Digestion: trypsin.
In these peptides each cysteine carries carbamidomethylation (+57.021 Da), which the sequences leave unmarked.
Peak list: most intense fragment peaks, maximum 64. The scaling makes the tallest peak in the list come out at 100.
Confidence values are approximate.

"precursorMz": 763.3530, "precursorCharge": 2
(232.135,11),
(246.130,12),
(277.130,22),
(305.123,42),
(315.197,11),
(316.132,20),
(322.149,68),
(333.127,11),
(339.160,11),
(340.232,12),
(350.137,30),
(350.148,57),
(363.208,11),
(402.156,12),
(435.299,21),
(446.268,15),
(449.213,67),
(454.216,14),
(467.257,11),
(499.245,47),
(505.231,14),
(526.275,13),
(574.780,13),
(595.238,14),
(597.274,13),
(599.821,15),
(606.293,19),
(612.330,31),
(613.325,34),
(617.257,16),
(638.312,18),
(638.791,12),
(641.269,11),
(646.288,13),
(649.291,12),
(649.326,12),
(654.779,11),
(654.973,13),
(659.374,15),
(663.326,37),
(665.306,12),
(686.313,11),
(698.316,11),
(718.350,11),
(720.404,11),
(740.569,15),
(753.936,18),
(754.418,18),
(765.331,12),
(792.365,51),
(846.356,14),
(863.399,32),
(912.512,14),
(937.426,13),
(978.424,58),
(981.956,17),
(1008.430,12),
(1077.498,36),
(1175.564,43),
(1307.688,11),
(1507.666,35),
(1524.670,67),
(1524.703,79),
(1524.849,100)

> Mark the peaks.
232.135,y2
446.268,y4
606.293,y5
792.365,y7
978.424,y9
1077.498,y10
350.148,b2
449.213,b3
663.326,b5
863.399,b7
646.288,y6-NH3
846.356,y8-NH3
322.149,a2

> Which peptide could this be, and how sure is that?
WYVVDAEGCTLGR
Estimated confidence: 99%

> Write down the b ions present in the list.
b2, b3, b5 and b7.

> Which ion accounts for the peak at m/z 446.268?
m/z 446.268 corresponds to y4, i.e. the last 4 residues (TLGR), charge 1+.

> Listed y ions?
y2, y4, y5, y7, y9 and y10.